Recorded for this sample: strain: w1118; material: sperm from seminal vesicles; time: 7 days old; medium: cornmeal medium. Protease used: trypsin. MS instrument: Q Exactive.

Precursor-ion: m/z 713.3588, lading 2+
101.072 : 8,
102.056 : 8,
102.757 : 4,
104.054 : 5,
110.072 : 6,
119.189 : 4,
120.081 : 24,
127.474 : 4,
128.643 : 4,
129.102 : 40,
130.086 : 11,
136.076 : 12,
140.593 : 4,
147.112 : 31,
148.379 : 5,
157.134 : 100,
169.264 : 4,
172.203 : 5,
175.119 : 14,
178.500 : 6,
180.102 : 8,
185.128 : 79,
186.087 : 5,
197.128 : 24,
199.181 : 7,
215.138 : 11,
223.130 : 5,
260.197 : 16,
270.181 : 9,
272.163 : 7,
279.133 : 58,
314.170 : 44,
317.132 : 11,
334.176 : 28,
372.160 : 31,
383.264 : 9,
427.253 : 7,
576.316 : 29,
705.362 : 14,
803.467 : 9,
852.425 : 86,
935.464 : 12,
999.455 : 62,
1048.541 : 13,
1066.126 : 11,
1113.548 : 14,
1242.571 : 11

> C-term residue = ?
K, lysine.

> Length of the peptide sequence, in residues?
Number of residues: 12.

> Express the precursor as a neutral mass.
First m/z − 1.00728, then × 2: 1424.703 Da.

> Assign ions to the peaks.
- y1, 147.112
- y2, 260.197
- y5, 576.316
- y6, 705.362
- y7, 852.425
- y8, 999.455
- b2, 185.128
- b3, 314.170
- b4, 427.253
- y1-H2O, 129.102
- y1-NH3, 130.086
- y8-CH4SO, 935.464
- y9-CH4SO, 1048.541
- a2, 157.134
- GQ internal, 186.087
- imm(Q), 101.072
- imm(E), 102.056
- imm(M), 104.054
- imm(F), 120.081

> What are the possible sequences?
ALELM(+15.99)FEGQMIK
Match probability: 0.99

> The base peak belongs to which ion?
You are looking at a2 at m/z 157.134, which corresponds to the first 2 residues (AL), charge 1+, minus CO.

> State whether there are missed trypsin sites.
None were missed.